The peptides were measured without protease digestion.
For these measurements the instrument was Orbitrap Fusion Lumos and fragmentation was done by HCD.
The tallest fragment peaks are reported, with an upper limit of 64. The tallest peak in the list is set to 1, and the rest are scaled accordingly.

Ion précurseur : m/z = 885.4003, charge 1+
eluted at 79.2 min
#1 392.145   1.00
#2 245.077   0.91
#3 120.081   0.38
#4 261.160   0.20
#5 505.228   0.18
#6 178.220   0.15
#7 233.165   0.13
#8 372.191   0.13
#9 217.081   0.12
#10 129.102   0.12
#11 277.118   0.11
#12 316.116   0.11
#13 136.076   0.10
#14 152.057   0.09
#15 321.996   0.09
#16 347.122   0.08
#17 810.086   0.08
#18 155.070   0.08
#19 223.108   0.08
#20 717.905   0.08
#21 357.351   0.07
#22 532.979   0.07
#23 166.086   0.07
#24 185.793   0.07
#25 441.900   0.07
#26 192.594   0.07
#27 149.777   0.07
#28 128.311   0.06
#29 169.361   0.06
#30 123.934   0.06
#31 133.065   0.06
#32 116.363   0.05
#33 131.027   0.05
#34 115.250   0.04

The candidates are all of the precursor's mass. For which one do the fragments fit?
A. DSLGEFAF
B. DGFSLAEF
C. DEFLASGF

Best fit: C

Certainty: fairly high, 90%
Next best: FDEIASGF (very low, 5%)
Peaks accounted for (best match): y1 at 166.086, y2 at 223.108, b2 at 245.077, b3 at 392.145, b4 at 505.228, a2 at 217.081, FL-CO internal at 233.165, FL internal at 261.160, EF internal at 277.118, Imm-F at 120.081